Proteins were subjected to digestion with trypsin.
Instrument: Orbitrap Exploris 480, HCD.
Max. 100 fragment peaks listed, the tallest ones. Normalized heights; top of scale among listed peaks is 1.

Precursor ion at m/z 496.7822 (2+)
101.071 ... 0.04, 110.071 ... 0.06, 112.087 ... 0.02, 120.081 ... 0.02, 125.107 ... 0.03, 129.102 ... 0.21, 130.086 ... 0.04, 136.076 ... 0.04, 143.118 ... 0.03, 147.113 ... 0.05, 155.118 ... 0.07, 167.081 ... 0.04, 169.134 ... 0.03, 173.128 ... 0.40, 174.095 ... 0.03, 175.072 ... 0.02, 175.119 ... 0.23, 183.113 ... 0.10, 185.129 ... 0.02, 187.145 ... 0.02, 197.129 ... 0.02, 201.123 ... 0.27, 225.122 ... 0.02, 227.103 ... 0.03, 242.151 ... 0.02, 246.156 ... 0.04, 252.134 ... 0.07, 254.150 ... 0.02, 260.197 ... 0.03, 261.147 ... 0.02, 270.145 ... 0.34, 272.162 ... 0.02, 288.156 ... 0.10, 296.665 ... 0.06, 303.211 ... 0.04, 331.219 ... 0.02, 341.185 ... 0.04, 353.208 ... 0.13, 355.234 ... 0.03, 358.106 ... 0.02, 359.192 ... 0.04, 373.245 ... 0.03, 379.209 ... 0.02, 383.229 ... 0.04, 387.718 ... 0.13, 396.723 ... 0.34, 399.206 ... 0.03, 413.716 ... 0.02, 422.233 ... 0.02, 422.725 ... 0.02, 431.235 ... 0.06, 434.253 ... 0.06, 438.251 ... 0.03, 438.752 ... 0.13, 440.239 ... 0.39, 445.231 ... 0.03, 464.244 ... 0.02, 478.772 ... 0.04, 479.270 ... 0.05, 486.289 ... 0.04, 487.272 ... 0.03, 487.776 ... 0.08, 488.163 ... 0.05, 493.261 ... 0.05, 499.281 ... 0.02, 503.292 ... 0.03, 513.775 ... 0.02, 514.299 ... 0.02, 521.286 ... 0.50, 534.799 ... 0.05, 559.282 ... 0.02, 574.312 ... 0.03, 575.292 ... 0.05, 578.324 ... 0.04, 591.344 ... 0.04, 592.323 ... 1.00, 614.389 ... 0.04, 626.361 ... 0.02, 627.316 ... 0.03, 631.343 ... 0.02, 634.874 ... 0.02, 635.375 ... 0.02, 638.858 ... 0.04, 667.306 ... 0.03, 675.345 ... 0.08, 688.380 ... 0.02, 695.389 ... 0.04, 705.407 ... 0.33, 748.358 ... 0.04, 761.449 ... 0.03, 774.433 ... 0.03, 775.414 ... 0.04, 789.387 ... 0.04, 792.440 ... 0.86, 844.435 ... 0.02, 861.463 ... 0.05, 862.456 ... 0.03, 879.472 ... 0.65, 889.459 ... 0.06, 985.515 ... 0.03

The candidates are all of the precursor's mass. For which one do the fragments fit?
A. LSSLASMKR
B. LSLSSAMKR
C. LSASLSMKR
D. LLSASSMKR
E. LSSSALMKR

Option A: LSSLASMKR.

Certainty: 99%
Interpreted peaks: 112.087 -> imm. R-17; 173.128 -> a2; 175.072 -> int SS; 175.119 -> y1; 183.113 -> b2-18; 185.129 -> int LA; 201.123 -> b2; 254.150 -> int SLA-18; 261.147 -> y4^2; 270.145 -> b3-18; 272.162 -> int SLA; 288.156 -> b3; 296.665 -> y5^2; 303.211 -> y2; 353.208 -> y6^2; 359.192 -> int SSLA; 383.229 -> b4-18; 387.718 -> y7-18^2; 396.723 -> y7^2; 431.235 -> y8-18^2; 434.253 -> y3; 440.239 -> y8^2; 487.776 -> precursor-18^2; 521.286 -> y4; 574.312 -> y5-18; 575.292 -> y5-17; 592.323 -> y5; 688.380 -> y6-17; 705.407 -> y6; 774.433 -> y7-18; 775.414 -> y7-17; 792.440 -> y7; 861.463 -> y8-18; 879.472 -> y8